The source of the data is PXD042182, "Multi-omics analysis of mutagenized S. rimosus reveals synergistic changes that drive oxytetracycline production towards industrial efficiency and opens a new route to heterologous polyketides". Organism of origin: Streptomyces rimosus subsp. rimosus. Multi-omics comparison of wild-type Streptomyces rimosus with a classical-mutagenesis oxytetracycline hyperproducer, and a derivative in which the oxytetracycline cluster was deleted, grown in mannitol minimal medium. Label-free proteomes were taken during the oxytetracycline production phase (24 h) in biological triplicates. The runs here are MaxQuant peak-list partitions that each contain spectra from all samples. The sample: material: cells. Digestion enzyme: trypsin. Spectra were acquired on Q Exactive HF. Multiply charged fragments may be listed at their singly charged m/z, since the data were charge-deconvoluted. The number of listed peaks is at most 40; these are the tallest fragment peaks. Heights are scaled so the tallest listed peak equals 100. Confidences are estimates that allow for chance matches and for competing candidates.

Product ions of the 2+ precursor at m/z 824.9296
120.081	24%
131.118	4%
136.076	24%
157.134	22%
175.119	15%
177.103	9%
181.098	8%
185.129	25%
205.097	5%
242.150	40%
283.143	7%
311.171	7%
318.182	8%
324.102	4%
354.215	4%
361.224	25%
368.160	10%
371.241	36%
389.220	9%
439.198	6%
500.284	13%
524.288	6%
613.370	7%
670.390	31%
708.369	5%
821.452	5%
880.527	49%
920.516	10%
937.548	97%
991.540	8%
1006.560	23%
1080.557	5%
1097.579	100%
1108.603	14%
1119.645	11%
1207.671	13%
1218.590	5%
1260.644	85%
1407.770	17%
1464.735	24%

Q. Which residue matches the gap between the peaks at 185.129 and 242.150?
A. The observed gap, 57.021, agrees with the residue mass of glycine (G), 57.021.

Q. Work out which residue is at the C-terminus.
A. Arginine, symbol R.

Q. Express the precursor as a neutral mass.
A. Mass (neutral) 1647.845 Da, computed as (m/z − 1.00728) × 2.

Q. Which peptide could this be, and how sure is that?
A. {"ALGFYC[+57.0215]GPLGLEPVR": "99%"}

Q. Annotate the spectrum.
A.
1097.579 → y10
937.548 → y9
1260.644 → y11
880.527 → y8
242.150 → b3
371.241 → y3
670.390 → y6
361.224 → a4
185.129 → b2
120.081 → immonium F
136.076 → immonium Y
1464.735 → y13
157.134 → a2
175.119 → y1
500.284 → y4
920.516 → y9-NH3
368.160 → int GFY
389.220 → b4
177.103 → int GF-CO
318.182 → int LGF
613.370 → y5
1080.557 → y10-NH3
205.097 → int GF
324.102 → int YC[+57.0215]
354.215 → y3-NH3

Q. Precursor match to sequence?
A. Taking 824.9294 as the calculated m/z, the error equals +0.2 ppm.

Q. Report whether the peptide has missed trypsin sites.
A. None were missed.

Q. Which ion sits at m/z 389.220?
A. The ion observed at m/z 389.220 is b4. It represents the first 4 residues (ALGF), charge 1+.

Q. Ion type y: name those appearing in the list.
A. y1, y3, y4, y5, y6, y8, y9, y10, y11 and y13.